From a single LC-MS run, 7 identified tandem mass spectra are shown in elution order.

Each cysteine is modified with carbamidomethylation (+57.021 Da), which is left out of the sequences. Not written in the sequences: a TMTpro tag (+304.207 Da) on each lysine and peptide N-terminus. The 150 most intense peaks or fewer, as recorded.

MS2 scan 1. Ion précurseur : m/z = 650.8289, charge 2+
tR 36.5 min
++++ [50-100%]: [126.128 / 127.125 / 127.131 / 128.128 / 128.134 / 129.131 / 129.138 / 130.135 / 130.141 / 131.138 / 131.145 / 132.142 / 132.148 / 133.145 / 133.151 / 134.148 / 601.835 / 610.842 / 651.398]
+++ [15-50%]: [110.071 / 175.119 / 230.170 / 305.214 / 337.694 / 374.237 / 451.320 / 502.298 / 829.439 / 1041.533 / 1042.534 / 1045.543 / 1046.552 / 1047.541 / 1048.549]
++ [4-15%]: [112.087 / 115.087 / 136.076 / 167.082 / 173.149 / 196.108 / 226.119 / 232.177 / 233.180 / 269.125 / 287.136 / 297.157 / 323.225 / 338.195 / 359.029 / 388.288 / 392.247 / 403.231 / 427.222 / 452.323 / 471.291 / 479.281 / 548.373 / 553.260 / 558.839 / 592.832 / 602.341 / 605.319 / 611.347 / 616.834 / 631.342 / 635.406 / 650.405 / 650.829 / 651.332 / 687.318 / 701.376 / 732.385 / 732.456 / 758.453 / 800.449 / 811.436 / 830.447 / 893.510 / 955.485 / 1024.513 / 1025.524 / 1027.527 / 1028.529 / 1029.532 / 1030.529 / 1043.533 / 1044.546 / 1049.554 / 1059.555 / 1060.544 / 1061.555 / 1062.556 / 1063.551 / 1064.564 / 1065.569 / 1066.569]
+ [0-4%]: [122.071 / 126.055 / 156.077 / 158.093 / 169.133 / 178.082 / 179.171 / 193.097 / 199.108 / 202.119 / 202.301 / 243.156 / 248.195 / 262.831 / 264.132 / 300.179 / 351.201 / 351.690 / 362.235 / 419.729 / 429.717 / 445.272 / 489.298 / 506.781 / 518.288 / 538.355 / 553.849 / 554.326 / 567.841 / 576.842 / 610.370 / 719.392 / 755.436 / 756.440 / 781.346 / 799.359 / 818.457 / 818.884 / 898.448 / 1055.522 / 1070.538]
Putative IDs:
  S(+79.97)PTEVVER (confidence 98%)
What each peak is:
175.119  y1
403.231  y3
502.298  y4
631.342  y5
732.385  y6
829.439  y7
799.359  b4
158.093  y1-17
287.136  y2-17
811.436  y7-18
471.291  b2-98
701.376  b4-98
781.346  b4-18
800.449  b5-98
601.835  parent-98^2+
650.829  parent^2+
427.222  int. PTEV
112.087  immonium R-17
305.214  cleaved tag
126.128  reporter
127.125  reporter
127.131  reporter
128.128  reporter
128.134  reporter
129.131  reporter
129.138  reporter
130.135  reporter
130.141  reporter
131.138  reporter
131.145  reporter
132.142  reporter
132.148  reporter
133.145  reporter
133.151  reporter
134.148  reporter
602.341  parent-98^2+ 13C
651.332  parent^2+ 13C
830.447  y7 13C

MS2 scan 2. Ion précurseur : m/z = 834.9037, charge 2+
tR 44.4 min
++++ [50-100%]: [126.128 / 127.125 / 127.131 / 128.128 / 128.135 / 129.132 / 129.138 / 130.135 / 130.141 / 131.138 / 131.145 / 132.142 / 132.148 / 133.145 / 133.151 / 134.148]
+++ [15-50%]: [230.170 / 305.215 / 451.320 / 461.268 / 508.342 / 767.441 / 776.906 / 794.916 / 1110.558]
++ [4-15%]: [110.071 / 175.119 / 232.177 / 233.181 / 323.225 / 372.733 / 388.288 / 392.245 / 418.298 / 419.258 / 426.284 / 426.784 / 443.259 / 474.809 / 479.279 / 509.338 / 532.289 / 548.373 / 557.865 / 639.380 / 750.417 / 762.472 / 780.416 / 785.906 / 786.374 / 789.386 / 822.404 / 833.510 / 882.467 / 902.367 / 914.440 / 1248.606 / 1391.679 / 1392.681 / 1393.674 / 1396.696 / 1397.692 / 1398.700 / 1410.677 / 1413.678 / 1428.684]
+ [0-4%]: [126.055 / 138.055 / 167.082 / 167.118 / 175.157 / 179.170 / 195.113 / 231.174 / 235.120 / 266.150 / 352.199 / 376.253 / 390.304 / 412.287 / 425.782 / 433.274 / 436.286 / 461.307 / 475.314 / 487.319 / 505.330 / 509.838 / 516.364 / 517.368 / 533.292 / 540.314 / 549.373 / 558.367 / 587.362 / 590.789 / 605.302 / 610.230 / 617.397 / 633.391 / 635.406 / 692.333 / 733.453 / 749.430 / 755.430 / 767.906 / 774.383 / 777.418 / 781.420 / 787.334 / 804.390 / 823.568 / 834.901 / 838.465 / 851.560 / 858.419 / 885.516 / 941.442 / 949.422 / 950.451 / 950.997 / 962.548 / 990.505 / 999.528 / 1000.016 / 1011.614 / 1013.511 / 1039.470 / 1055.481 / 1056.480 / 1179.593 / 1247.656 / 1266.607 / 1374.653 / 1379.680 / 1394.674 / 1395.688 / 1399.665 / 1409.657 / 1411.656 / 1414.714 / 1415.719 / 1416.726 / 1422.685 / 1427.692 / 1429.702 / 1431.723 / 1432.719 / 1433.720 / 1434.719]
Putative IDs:
  SS(+79.97)PMDQMGK (confidence 99%)
What each peak is:
451.320  y1
508.342  y2
639.380  y3
767.441  y4
882.467  y5
1013.511  y6
1110.558  y7
392.245  b1
787.334  b4
902.367  b5
749.430  y4-18
750.417  y4-17
1179.593  y8-98
461.268  b2-98
804.390  b5-98
785.906  parent-98^2+
834.901  parent^2+
305.215  cleaved tag
126.128  reporter
127.125  reporter
127.131  reporter
128.128  reporter
128.135  reporter
129.132  reporter
129.138  reporter
130.135  reporter
130.141  reporter
131.138  reporter
131.145  reporter
132.142  reporter
132.148  reporter
133.145  reporter
133.151  reporter
134.148  reporter

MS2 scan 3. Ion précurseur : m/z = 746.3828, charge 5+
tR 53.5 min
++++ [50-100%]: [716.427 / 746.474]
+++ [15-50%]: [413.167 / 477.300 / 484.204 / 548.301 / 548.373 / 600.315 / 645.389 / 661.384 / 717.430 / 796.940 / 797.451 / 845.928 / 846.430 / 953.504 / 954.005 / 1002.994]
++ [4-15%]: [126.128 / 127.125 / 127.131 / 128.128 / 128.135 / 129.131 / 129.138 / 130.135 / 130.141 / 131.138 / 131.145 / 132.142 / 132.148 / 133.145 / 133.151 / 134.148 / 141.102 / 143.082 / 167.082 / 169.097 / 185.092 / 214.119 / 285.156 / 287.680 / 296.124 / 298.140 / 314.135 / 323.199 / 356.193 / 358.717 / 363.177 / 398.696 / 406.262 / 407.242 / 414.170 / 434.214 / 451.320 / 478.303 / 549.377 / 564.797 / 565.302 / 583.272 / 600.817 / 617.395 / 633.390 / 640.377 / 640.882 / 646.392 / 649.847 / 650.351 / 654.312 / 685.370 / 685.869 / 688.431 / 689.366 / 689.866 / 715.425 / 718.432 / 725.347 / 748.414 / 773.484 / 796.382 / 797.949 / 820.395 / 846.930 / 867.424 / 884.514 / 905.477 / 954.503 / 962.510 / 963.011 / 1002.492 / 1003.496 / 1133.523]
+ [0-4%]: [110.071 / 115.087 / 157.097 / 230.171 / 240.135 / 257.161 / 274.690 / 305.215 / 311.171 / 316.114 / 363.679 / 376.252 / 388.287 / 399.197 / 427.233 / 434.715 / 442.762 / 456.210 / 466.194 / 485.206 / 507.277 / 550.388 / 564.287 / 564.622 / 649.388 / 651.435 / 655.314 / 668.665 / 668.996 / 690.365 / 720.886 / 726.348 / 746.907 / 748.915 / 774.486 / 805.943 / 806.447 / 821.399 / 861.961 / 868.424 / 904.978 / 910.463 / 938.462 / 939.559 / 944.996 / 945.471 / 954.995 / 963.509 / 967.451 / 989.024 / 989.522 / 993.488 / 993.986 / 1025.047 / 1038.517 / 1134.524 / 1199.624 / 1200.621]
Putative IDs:
  TAPAAPAEDAVAAAAAAPSEPSEPSRPS(+79.97)PQPK (confidence 85%)
  TAPAAPAEDAVAAAAAAPSEPSEPS(+79.97)RPSPQPK (confidence 15%)
The peaks do not settle the modification site.
What each peak is, assuming the first:
451.320  y1
548.373  y2
274.690  y2^2+
773.484  y4
689.366  y9^2+
845.928  y12^2+
564.287  y12^3+
1002.492  y15^2+
668.665  y15^3+
406.262  b1
477.300  b2
645.389  b4
716.427  b5
884.514  b7
1199.624  b10
939.559  y6-98
640.377  y9-98^2+
748.414  y11-98^2+
796.940  y12-98^2+
904.978  y14-98^2+
953.504  y15-98^2+
993.488  y15-18^2+
989.024  y16-98^2+
617.395  a4
688.431  a5
115.087  int. AA-28
141.102  int. AP-28
143.082  int. AA
157.097  int. PS-28
167.082  int. PS-18
169.097  int. AP
185.092  int. PS
214.119  int. AAA
240.135  int. APA
285.156  int. AAAA
296.124  int. PSE-18
298.140  int. PAE
311.171  int. APAA
314.135  int. PSE
316.114  int. AED
413.167  int. PAED
484.204  int. PAEDA
583.272  int. PAEDAV
305.215  cleaved tag
126.128  reporter
127.125  reporter
127.131  reporter
128.128  reporter
128.135  reporter
129.131  reporter
129.138  reporter
130.135  reporter
130.141  reporter
131.138  reporter
131.145  reporter
132.142  reporter
132.148  reporter
133.145  reporter
133.151  reporter
134.148  reporter
414.170  int. PAED 13C
478.303  b2 13C
485.206  int. PAEDA 13C
549.377  y2 13C
564.622  y12^3+ 13C
640.882  y9-98^2+ 13C
646.392  b4 13C
668.996  y15^3+ 13C
689.866  y9^2+ 13C
690.365  y9^2+ 13C2
717.430  b5 13C
718.432  b5 13C2
748.915  y11-98^2+ 13C
774.486  y4 13C
846.430  y12^2+ 13C
846.930  y12^2+ 13C2
905.477  y14-98^2+ 13C
954.005  y15-98^2+ 13C
954.503  y15-98^2+ 13C2
989.522  y16-98^2+ 13C
993.986  y15-18^2+ 13C
1002.994  y15^2+ 13C
1003.496  y15^2+ 13C2
1200.621  b10 13C

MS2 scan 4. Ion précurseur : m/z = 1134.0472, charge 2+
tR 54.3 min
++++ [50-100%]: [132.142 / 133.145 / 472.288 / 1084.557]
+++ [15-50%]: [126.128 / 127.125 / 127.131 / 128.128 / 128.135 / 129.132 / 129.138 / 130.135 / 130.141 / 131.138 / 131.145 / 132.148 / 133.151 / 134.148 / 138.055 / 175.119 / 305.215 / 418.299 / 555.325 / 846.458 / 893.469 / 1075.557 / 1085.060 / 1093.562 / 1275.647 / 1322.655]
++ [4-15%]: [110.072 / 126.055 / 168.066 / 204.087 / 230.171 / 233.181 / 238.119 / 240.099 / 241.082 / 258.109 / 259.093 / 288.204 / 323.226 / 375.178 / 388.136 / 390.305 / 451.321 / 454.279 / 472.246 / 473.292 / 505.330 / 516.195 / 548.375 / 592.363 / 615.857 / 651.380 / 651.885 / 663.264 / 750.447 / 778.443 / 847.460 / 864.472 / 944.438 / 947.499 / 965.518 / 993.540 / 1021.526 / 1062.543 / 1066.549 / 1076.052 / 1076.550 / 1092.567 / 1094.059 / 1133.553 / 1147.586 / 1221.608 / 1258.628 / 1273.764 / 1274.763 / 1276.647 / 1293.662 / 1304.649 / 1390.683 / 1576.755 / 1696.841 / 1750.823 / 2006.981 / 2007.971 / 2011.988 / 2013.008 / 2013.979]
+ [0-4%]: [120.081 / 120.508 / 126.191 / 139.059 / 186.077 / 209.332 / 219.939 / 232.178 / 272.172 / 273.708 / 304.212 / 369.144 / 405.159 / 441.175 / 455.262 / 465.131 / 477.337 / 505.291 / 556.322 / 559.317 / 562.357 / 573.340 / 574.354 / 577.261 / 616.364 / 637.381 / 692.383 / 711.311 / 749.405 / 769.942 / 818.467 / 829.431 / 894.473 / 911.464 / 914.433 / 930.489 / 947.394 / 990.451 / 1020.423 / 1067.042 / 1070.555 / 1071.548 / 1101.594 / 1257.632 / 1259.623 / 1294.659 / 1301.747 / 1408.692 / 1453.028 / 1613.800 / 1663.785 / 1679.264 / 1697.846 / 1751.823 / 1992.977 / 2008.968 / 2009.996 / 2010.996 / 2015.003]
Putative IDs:
  LSSWDQAETPGHT(+79.97)PSLR as its M+1 isotope (confidence 99%)
What each peak is:
175.119  y1
288.204  y2
472.288  y4
944.438  y8
418.299  b1
505.330  b2
592.363  b3
778.443  b4
893.469  b5
1021.526  b6
1092.567  b7
1221.608  b8
1322.655  b9
1613.800  b12
454.279  y4-18
455.262  y4-17
555.325  y5-98
692.383  y6-98
749.405  y7-98
846.458  y8-98
947.499  y9-98
1147.586  y11-98
1275.647  y12-98
1390.683  y13-98
1576.755  y14-98
1663.785  y15-98
1750.823  y16-98
574.354  b3-18
1304.649  b9-18
1696.841  b13-98
390.305  a1
477.337  a2
750.447  a4
993.540  a6
1294.659  a9
1084.557  parent-98^2+
1133.553  parent^2+
110.072  immonium H
305.215  cleaved tag
126.128  reporter
127.125  reporter
127.131  reporter
128.128  reporter
128.135  reporter
129.132  reporter
129.138  reporter
130.135  reporter
130.141  reporter
131.138  reporter
131.145  reporter
132.142  reporter
132.148  reporter
133.145  reporter
133.151  reporter
134.148  reporter
473.292  y4 13C
847.460  y8-98 13C
894.473  b5 13C
1085.060  parent-98^2+ 13C
1093.562  b7 13C
1276.647  y12-98 13C
1697.846  b13-98 13C
1751.823  y16-98 13C

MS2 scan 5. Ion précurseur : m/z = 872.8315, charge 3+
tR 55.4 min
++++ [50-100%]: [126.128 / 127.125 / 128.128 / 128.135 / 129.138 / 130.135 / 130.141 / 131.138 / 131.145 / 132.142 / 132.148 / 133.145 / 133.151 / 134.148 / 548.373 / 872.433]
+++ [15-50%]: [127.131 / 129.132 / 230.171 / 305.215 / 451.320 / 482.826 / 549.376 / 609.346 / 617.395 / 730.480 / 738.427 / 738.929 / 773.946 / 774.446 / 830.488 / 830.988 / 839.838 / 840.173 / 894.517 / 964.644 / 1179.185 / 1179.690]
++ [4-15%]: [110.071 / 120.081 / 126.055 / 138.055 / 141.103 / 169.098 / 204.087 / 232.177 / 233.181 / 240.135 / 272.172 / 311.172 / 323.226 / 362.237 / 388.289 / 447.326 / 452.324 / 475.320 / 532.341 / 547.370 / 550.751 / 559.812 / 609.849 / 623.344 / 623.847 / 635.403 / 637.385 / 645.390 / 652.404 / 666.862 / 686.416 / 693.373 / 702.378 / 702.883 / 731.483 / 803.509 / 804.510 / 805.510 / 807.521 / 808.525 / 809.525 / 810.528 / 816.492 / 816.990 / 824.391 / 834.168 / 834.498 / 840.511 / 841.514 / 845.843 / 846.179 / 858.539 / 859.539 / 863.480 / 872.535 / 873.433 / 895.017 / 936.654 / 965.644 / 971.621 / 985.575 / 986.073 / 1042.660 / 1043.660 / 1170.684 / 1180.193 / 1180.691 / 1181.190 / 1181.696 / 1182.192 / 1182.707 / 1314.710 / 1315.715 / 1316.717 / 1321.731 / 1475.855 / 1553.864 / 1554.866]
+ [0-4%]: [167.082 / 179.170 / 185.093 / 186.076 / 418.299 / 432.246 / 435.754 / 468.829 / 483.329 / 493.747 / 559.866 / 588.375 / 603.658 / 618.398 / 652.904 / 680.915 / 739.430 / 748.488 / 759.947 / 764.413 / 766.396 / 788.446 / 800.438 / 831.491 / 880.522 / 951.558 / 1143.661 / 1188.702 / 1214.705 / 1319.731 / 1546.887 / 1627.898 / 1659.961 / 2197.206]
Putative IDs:
  GLGKPGGQGDAIQLS(+79.97)PK as its M+1 isotope (confidence 99%)
What each peak is:
451.320  y1
548.373  y2
362.237  b1
475.320  b2
532.341  b3
964.644  b4
482.826  b4^2+
559.866  b6^2+
588.375  b7^2+
652.404  b8^2+
680.915  b9^2+
1475.855  b10
738.427  b10^2+
1546.887  b11
773.946  b11^2+
1659.961  b12
830.488  b12^2+
894.517  b13^2+
617.395  y3-98
730.480  y4-98
858.539  y5-98
971.621  y6-98
1042.660  y7-98
1214.705  y9-98
1553.864  y13-98
985.575  b15-98^2+
447.326  a2
936.654  a4
839.838  parent-98^3+
305.215  cleaved tag
126.128  reporter
127.125  reporter
127.131  reporter
128.128  reporter
128.135  reporter
129.132  reporter
129.138  reporter
130.135  reporter
130.141  reporter
131.138  reporter
131.145  reporter
132.142  reporter
132.148  reporter
133.145  reporter
133.151  reporter
134.148  reporter
452.324  y1 13C
483.329  b4^2+ 13C
549.376  y2 13C
618.398  y3-98 13C
652.904  b8^2+ 13C
731.483  y4-98 13C
738.929  b10^2+ 13C
739.430  b10^2+ 13C2
774.446  b11^2+ 13C
830.988  b12^2+ 13C
831.491  b12^2+ 13C2
840.173  parent-98^3+ 13C
840.511  parent-98^3+ 13C2
859.539  y5-98 13C
895.017  b13^2+ 13C
965.644  b4 13C
986.073  b15-98^2+ 13C
1043.660  y7-98 13C
1554.866  y13-98 13C

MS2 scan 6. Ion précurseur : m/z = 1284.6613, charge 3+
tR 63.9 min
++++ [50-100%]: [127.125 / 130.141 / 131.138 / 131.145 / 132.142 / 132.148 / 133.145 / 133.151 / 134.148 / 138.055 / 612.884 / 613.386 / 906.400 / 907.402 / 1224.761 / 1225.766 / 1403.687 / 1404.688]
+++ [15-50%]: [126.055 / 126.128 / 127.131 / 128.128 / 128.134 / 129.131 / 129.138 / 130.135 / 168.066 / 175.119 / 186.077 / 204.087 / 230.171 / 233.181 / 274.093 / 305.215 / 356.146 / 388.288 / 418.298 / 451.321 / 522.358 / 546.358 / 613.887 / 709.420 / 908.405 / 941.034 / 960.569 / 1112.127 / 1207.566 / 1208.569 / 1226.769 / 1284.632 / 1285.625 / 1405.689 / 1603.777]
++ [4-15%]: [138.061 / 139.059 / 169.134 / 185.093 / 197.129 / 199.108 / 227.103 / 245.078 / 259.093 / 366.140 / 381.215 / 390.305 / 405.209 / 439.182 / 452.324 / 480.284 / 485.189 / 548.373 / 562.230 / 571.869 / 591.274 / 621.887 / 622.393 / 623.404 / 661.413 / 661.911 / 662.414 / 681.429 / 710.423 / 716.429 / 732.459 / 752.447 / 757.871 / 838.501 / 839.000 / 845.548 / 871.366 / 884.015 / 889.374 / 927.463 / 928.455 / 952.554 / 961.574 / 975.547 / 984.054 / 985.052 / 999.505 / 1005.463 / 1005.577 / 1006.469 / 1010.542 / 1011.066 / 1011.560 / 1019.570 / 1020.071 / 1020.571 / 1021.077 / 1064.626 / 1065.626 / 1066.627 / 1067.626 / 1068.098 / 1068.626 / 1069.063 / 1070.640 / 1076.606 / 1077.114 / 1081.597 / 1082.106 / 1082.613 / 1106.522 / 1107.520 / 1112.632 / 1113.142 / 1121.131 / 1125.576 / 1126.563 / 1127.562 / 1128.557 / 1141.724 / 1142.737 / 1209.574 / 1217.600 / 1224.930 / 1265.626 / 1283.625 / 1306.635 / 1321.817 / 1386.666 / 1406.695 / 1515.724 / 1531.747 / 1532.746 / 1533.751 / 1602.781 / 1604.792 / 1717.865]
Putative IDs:
  LQYKT(+79.97)PPPSYNSALAQPVTTVPSMGETER as its M+1 isotope (confidence 98%)
What each peak is:
175.119  y1
405.209  y3
591.274  y5
906.400  y8
1005.463  y9
1106.522  y10
1207.566  y11
1306.635  y12
1403.687  y13
1531.747  y14
1602.781  y15
418.298  b1
546.358  b2
709.420  b3
1141.724  b4
889.374  y8-17
1386.666  y13-17
757.871  y14-17^2+
928.455  y18-18^2+
1224.761  b5-98
612.884  b5-98^2+
1321.817  b6-98
661.413  b6-98^2+
984.054  b12-98^2+
1019.570  b13-98^2+
390.305  a1
681.429  a3
305.215  cleaved tag
126.128  reporter
127.125  reporter
127.131  reporter
128.128  reporter
128.134  reporter
129.131  reporter
129.138  reporter
130.135  reporter
130.141  reporter
131.138  reporter
131.145  reporter
132.142  reporter
132.148  reporter
133.145  reporter
133.151  reporter
134.148  reporter
613.386  b5-98^2+ 13C
613.887  b5-98^2+ 13C2
661.911  b6-98^2+ 13C
662.414  b6-98^2+ 13C2
710.423  b3 13C
907.402  y8 13C
908.405  y8 13C2
1006.469  y9 13C
1020.071  b13-98^2+ 13C
1020.571  b13-98^2+ 13C2
1021.077  b13-98^2+ 13C3
1107.520  y10 13C
1142.737  b4 13C
1208.569  y11 13C
1209.574  y11 13C2
1225.766  b5-98 13C
1226.769  b5-98 13C2
1404.688  y13 13C
1405.689  y13 13C2
1406.695  y13 13C3
1532.746  y14 13C
1533.751  y14 13C2
1603.777  y15 13C
1604.792  y15 13C2

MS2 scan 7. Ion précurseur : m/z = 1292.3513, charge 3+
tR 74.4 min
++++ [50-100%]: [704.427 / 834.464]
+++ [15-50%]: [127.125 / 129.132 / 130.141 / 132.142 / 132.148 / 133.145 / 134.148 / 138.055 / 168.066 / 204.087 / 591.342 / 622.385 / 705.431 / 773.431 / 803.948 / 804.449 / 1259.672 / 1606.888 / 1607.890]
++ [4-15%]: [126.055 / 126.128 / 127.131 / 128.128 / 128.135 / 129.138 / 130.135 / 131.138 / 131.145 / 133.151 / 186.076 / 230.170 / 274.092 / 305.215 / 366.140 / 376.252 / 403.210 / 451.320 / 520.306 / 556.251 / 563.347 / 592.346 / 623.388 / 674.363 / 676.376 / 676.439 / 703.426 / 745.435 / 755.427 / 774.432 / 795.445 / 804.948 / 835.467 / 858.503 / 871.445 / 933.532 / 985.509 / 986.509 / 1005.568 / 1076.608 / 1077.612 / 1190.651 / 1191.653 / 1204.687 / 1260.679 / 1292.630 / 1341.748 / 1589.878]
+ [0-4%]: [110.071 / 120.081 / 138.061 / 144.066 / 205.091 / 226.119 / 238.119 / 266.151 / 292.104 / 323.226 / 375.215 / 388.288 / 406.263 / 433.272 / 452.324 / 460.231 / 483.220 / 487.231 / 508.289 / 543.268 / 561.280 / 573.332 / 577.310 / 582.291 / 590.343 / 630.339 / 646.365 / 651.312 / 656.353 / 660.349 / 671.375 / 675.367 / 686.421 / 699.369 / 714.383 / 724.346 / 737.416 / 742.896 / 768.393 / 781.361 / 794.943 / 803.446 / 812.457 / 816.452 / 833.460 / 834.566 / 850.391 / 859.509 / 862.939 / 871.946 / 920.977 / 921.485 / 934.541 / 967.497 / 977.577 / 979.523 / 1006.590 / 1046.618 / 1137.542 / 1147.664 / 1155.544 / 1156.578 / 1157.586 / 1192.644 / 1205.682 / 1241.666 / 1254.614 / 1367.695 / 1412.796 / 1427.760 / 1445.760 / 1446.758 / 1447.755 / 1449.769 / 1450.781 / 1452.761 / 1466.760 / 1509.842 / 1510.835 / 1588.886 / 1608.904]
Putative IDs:
  AGSALPGFANS(+79.97)PAGSTSVVLVPPAHGTLVPDGNK as its M+1 isotope (confidence 98%)
What each peak is:
451.320  y1
622.385  y3
737.416  y4
834.464  y5
933.532  y6
1046.618  y7
1147.664  y8
1204.687  y9
1341.748  y10
671.375  y10^2+
1509.842  y12
755.427  y12^2+
1606.888  y13
803.948  y13^2+
376.252  b1
433.272  b2
520.306  b3
591.342  b4
704.427  b5
858.503  b7
1005.568  b8
1076.608  b9
1190.651  b10
816.452  y5-18
1588.886  y13-18
794.943  y13-18^2+
573.332  b4-18
686.421  b5-18
1259.672  b11-98
1427.760  b13-98
563.347  a4
977.577  a8
226.119  int. PAG
266.151  int. PPA
403.210  int. PPAH
460.231  int. PPAHG
487.231  int. PGFAN
561.280  int. PPAHGT
577.310  int. PAHGTL
110.071  immonium H
120.081  immonium F
305.215  cleaved tag
126.128  reporter
127.125  reporter
127.131  reporter
128.128  reporter
128.135  reporter
129.132  reporter
129.138  reporter
130.135  reporter
130.141  reporter
131.138  reporter
131.145  reporter
132.142  reporter
132.148  reporter
133.145  reporter
133.151  reporter
134.148  reporter
452.324  y1 13C
592.346  b4 13C
623.388  y3 13C
705.431  b5 13C
795.445  y13-18^2+ 13C
804.449  y13^2+ 13C
804.948  y13^2+ 13C2
835.467  y5 13C
859.509  b7 13C
934.541  y6 13C
1077.612  b9 13C
1191.653  b10 13C
1205.682  y9 13C
1260.679  b11-98 13C
1510.835  y12 13C
1589.878  y13-18 13C
1607.890  y13 13C
1608.904  y13 13C2

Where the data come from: Taxon: Homo sapiens. Experimental condition: strain: HEC-50B; material: cells; time: 12 days culture; extract: phosphopeptides (Fe-NTA enrichment); mixed conditions: wild type and MAPK14 knockout, 2D monolayer and 3D spheroid; fraction: 3. Proteolysis: trypsin. Instrument: Orbitrap Exploris 480, HCD.